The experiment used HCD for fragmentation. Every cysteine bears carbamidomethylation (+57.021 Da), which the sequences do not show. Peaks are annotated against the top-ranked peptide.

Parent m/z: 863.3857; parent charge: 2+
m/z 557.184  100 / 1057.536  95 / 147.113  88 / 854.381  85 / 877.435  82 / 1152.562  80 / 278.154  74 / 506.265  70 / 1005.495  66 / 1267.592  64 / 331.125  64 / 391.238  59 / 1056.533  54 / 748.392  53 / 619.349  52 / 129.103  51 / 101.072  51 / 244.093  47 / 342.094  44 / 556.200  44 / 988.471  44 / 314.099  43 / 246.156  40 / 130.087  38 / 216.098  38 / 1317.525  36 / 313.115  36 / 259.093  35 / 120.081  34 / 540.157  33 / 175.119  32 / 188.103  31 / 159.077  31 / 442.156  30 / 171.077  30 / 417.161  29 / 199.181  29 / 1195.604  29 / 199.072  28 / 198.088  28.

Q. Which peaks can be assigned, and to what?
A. 557.184 -> b5-NH3 | 147.113 -> y1 | 854.381 -> precursor-H2O²⁺ | 877.435 -> y7 | 1152.562 -> y9 | 278.154 -> y2 | 506.265 -> y4 | 1005.495 -> y8 | 1267.592 -> y10 | 331.125 -> b3 | 391.238 -> y3 | 748.392 -> y6 | 619.349 -> y5 | 129.103 -> y1-H2O | 101.072 -> a1 | 244.093 -> internal DQ | 556.200 -> b5-H2O | 988.471 -> y8-NH3 | 314.099 -> b3-NH3 | 130.087 -> y1-NH3 | 216.098 -> b2 | 1317.525 -> b11-H2O | 313.115 -> b3-H2O | 259.093 -> internal EE | 120.081 -> F immonium | 188.103 -> a2 | 442.156 -> b4-NH3 | 199.072 -> b2-NH3 | 198.088 -> b2-H2O

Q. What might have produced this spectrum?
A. QSDQDFQEELDLMK (0.99)